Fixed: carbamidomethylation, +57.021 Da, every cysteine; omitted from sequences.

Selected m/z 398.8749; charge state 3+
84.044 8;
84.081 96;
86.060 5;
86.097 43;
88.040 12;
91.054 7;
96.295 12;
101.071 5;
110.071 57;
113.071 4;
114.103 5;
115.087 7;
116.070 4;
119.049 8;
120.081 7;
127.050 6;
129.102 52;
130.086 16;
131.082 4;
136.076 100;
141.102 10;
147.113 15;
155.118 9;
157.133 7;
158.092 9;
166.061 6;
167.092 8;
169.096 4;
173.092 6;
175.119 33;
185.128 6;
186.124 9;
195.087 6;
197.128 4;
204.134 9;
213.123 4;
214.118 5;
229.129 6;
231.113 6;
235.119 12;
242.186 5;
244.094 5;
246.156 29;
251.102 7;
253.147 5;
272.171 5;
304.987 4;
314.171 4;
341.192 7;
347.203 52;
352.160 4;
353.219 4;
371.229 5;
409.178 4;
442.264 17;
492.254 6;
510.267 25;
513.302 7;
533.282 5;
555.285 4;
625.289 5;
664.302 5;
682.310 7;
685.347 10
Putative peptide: KLEAAGDYTAR
How sure: confident
Close rivals: nothing close
Mods: none; Calculated mass: 1193.6041 Da; Explained intensity: 58%; Bonds covered: 9 of 10; Protein's organism: Escherichia coli; Measured neutral mass: 1193.603 Da
Fragment ions: 84.044 immonium E-H2O | 84.081 immonium K-NH3 | 86.097 immonium L/I | 88.040 immonium D | 136.076 immonium Y | 158.092 y1-NH3 | 173.092 internal TA | 175.119 y1 | 213.123 b4-NH3²⁺ | 229.129 y2-NH3 | 242.186 b2 | 244.094 internal AGD | 246.156 y2 | 314.171 internal LEA | 347.203 y3 | 353.219 b3-H2O | 371.229 b3 | 442.264 b4 | 492.254 y4-H2O | 510.267 y4 | 513.302 b5 | 625.289 y5 | 664.302 y6-H2O | 682.310 y6 | 685.347 b7

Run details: The sample originates from Escherichia coli. The peptides come from proteins digested with trypsin. Run on Q Exactive, fragmented with HCD.